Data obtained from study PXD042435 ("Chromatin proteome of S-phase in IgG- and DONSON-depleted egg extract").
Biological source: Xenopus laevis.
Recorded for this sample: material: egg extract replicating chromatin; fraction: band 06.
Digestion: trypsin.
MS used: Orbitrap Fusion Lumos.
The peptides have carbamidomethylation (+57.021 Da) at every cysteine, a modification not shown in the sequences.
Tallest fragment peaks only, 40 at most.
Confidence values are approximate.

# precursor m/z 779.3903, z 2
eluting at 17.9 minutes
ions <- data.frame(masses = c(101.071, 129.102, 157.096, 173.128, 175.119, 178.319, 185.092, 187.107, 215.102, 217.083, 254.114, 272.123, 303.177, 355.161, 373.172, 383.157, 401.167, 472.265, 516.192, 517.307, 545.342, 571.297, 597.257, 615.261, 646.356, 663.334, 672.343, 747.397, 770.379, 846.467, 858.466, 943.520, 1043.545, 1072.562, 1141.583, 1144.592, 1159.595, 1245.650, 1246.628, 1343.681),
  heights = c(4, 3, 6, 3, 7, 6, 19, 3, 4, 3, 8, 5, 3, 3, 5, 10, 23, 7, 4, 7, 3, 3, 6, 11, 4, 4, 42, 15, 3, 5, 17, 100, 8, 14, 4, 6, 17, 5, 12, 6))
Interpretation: VDPSSEPVTETIQR 99%
PTMs: none | Elemental formula: C65H108N18O26 | Calculated monoisotopic mass: 1556.7682 Da | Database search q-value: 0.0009
Fragment ions: 101.071 is immonium Q; 157.096 is int PS-CO; 175.119 is y1+; 185.092 is int PS; 187.107 is a2+; 215.102 is b2+; 217.083 is int SE; 254.114 is int PSS-H2O; 272.123 is int PSS; 303.177 is y2+; 401.167 is int PSSE; 472.265 is y8++; 517.307 is y4+; 571.297 is y10-H2O++; 597.257 is b6-H2O+; 615.261 is b6+; 646.356 is y5+; 663.334 is y12-H2O++; 672.343 is y12++; 747.397 is y6+; 770.379 is prec-H2O++; 846.467 is y7+; 943.520 is y8+; 1072.562 is y9+; 1141.583 is y10-H2O+; 1159.595 is y10+; 1246.628 is y11+; 1343.681 is y12+